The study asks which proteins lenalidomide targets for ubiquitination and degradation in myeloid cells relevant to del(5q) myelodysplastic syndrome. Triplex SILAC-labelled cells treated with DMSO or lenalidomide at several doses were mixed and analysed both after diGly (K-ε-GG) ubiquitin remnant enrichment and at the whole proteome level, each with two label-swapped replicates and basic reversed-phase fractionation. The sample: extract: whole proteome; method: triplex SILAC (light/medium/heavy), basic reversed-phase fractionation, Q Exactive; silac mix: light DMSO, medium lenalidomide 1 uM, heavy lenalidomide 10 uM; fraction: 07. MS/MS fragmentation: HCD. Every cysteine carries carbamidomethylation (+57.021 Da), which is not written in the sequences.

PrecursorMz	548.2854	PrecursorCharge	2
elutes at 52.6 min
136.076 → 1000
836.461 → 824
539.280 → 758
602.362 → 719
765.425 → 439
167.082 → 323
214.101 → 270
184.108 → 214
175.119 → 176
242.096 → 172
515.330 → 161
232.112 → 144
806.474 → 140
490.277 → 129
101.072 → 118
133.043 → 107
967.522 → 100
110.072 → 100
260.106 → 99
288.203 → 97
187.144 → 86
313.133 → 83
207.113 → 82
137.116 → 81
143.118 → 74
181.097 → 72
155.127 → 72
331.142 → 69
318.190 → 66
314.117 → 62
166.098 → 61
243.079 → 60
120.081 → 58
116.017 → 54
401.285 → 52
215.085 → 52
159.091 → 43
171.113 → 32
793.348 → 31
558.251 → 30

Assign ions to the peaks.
[(175.119, "y1 +R"), (288.203, "y2 +L"), (401.285, "y3 +L"), (515.330, "y4 +N"), (602.362, "y5 +S"), (765.425, "y6 +Y"), (836.461, "y7 +A"), (260.106, "b2 +QM"), (331.142, "b3 +A"), (242.096, "b2-H2O"), (243.079, "b2-NH3"), (313.133, "b3-H2O"), (314.117, "b3-NH3"), (101.072, "a1"), (232.112, "a2"), (539.280, "p-H2O²⁺"), (136.076, "Imm-Y")]

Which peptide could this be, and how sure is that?
QMAYSNLLR [secure, 99%]

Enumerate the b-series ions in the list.
b2 and b3.